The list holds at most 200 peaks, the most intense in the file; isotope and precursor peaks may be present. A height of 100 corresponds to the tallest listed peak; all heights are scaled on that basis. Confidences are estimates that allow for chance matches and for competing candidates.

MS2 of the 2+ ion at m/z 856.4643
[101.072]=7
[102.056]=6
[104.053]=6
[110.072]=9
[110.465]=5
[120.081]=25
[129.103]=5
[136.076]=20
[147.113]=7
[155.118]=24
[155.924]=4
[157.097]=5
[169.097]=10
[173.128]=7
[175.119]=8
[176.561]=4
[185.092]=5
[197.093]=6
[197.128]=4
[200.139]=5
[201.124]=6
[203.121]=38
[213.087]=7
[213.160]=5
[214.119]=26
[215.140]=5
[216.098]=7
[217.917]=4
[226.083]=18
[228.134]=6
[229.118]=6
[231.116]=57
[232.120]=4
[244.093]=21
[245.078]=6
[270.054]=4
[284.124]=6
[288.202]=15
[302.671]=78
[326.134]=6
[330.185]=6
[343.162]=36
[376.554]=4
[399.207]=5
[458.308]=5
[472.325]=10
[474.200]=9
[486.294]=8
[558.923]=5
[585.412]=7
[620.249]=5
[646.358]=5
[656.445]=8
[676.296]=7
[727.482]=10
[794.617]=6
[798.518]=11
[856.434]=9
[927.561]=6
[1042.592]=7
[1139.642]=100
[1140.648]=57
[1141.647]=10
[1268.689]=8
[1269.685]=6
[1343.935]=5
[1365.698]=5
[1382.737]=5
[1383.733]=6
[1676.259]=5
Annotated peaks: 175.119 y1 +R, 288.202 y2 +L, 472.325 y4 +AI, 585.412 y5 +I, 656.445 y6 +A, 727.482 y7 +A, 798.518 y8 +A, 927.561 y9 +E, 1042.592 y10 +D, 1139.642 y11 +P, 1268.689 y12 +E, 1382.737 y13 +N, 231.116 b2 +VM, 330.185 b3 +V, 1365.698 y13-NH3, 203.121 a2, 214.119 internal AAA, 343.162 internal VNE, 474.200 internal MVNE, 102.056 imm(E), 104.053 imm(M), 232.120 b2 M+1, 1140.648 y11 M+1, 1141.647 y11 M+2, 1269.685 y12 M+1, 1383.733 y13 M+1
ID: VMVNEPDEAAAIAILR
Certainty: good, 90%
Not ruled out: -
PTMs: none
Formula: C74H126N20O24S
Theoretical neutral mass: 1710.8975 Da
Matched intensity: 54%
Bond coverage: 13 of 15
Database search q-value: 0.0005
Precursor neutral mass: 1710.914 Da
Residues whose order the peaks leave open: V1-M2, A13-I14

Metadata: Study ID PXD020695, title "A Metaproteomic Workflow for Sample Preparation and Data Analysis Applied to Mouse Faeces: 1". Sample details: organism: mouse gut metagenome; material: faeces. Protease: trypsin. The peptide ions were fragmented by HCD; the mass spectrometer was Q Exactive HF.